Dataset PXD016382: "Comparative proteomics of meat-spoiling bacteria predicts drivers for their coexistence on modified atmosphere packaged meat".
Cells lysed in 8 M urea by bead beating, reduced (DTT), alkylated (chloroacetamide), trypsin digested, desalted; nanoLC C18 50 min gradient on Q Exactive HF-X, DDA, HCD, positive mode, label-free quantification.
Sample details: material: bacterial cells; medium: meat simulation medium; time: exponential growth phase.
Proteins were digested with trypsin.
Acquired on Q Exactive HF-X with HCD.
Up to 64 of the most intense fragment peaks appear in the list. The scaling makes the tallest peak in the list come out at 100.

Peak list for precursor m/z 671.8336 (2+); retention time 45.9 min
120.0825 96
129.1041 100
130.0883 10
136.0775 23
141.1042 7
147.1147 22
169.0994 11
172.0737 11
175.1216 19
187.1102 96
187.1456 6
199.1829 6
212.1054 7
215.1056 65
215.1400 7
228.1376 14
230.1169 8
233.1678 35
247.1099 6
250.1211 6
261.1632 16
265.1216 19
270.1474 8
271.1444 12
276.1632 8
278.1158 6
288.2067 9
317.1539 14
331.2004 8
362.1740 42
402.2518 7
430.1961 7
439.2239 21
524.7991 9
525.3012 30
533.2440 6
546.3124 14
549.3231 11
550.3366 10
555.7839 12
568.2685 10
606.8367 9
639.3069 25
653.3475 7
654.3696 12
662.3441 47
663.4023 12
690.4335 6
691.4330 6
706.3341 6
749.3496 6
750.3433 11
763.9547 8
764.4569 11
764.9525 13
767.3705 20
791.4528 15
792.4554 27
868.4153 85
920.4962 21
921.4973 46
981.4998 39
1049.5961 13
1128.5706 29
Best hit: DVFLTQAEYEK (prob. 90%)
Elemental formula: C61H91N13O21 | Backbone bonds with an ion: 8 of 10 | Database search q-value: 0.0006 | Organism: Carnobacterium maltaromaticum | Precursor neutral mass: 1341.653 Da | Residues the ladder does not order: D1-V2, Y9-E10
Assigned peaks:
120.0825 96 F immonium
129.1041 100 y1-H2O
130.0883 10 y1-NH3
136.0775 23 Y immonium
141.1042 7 ?
147.1147 22 y1
169.0994 11 ?
172.0737 11 ?
175.1216 19 ?
187.1102 96 a2
187.1456 6 internal-LT-CO
199.1829 6 ?
212.1054 7 internal-TQ-H2O
215.1056 65 b2
215.1400 7 internal-LT
228.1376 14 ?
230.1169 8 internal-TQ
233.1678 35 internal-FL-CO
247.1099 6 ?
250.1211 6 ?
261.1632 16 internal-FL
265.1216 19 ?
270.1474 8 ?
271.1444 12 ?
276.1632 8 ?
278.1158 6 ?
288.2067 9 ?
317.1539 14 ?
331.2004 8 ?
362.1740 42 b3
402.2518 7 ?
430.1961 7 internal-TQAE
439.2239 21 y3
524.7991 9 ?
525.3012 30 ?
533.2440 6 ?
546.3124 14 ?
549.3231 11 ?
550.3366 10 ?
555.7839 12 y9-H2O++
568.2685 10 y4
606.8367 9 ?
639.3069 25 y5
653.3475 7 ?
654.3696 12 ?
662.3441 47 ?
663.4023 12 ?
690.4335 6 ?
691.4330 6 ?
706.3341 6 ?
749.3496 6 y6-H2O
750.3433 11 y6-NH3
763.9547 8 ?
764.4569 11 ?
764.9525 13 ?
767.3705 20 y6
791.4528 15 ?
792.4554 27 ?
868.4153 85 y7
920.4962 21 ?
921.4973 46 ?
981.4998 39 y8
1049.5961 13 ?
1128.5706 29 y9